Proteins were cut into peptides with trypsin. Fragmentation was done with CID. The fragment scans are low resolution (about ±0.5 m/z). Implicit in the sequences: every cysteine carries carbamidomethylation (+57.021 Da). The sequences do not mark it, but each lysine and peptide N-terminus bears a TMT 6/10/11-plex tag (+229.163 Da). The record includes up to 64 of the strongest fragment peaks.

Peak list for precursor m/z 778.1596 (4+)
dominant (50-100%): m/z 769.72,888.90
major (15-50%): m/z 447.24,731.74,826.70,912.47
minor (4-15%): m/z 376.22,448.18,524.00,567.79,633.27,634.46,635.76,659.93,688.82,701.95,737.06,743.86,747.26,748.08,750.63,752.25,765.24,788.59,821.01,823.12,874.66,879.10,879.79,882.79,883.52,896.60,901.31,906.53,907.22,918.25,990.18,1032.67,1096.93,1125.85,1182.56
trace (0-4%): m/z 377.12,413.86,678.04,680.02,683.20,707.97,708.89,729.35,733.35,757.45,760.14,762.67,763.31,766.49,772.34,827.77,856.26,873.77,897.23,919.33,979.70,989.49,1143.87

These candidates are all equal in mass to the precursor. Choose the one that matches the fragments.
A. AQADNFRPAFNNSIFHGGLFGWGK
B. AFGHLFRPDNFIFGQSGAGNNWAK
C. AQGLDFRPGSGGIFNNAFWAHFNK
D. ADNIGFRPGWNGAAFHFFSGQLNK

Selected: B, AFGHLFRPDNFIFGQSGAGNNWAK.

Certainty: confident, 99%
Peak assignments: y1 = 376.22; y1 M+1 = 377.12; y2 = 447.24; y3 = 633.27; y3 M+1 = 634.46; b9^2 = 635.76; y11^2 or b15^3 = 659.93; b16^3 = 688.82; y4-H2O = 729.35; b18^3 = 731.74; y12^2 = 733.35; y4 = 747.26; b19^3 = 750.63; b20^3 = 788.59; b12^2 = 823.12; b21^3 = 826.70; b23^3 = 912.47; y7 = 989.49; b18^2 = 1096.93